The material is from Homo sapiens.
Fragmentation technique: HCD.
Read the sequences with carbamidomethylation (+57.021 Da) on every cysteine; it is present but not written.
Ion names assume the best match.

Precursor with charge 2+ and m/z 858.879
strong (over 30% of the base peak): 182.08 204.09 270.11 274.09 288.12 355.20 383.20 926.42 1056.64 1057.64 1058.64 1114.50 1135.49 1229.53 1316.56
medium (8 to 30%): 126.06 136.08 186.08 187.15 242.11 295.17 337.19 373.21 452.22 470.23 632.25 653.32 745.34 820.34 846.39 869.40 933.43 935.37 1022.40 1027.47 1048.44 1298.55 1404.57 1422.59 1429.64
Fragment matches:
136.08,imm(Y)
182.08,y1
270.11,b3-H2O
288.12,b3
295.17,y2
383.20,b4-H2O
470.23,b5-H2O
653.32,y5
869.40,y7
926.42,y8
1027.47,y9
1114.50,y10
1229.53,y11
1298.55,y12-H2O
1316.56,y12
1429.64,y13
Peptide: EGTLSDSTGSEKDDLY
Match confidence: near certain, 99%
Explained intensity: 44%
Source protein: Trans-Golgi network integral membrane protein 2 (TGOLN2, O43493)
Position in protein: 356-371
Species: Homo sapiens
Stretches of unproven order: E1-T3, S10-E11, K12-D14